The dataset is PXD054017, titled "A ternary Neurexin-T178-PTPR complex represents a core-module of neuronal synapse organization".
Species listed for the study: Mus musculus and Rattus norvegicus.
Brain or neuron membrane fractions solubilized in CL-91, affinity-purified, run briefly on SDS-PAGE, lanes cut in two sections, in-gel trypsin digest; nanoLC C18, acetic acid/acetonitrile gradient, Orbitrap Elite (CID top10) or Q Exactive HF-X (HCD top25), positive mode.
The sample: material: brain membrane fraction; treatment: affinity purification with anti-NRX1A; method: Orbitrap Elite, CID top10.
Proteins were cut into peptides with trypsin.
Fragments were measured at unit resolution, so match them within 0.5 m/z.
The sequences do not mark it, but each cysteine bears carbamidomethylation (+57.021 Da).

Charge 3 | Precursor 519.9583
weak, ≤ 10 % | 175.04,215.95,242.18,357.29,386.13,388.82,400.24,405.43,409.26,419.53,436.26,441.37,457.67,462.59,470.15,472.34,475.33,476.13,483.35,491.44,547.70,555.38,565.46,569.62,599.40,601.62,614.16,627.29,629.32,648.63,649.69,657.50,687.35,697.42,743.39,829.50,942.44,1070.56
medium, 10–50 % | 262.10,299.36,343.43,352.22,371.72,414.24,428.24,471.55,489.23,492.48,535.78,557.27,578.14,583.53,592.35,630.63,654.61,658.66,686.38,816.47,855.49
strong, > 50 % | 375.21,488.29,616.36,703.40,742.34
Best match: IKDAEGQISQLLSR [99%]
PTMs: none | Chemical formula: C66H116N20O23 | Mass error: +0.5 ppm | Matched intensity: 69% | Backbone bonds with an ion: 10 of 13 | Protein's organism: Mus musculus | Precursor neutral mass: 1556.853 Da
Fragment ions:
703.40  y6
488.29  y4
375.21  y3
616.36  y5
742.34  b7
262.10  y2
855.49  b8
592.35  b11 2+ or y11-H2O 2+
816.47  y7
535.78  b10 2+
557.27  b5
489.23  y4 isotope
371.72  b7 2+
352.22  y6 2+
428.24  b4 or b8 2+
686.38  y6-NH3
658.66  y12 2+
492.48  y9-H2O 2+
583.53  b11-H2O 2+
942.44  b9
743.39  b7 isotope
242.18  b2
614.16  b6
1070.56  b10
175.04  y1
599.40  y5-NH3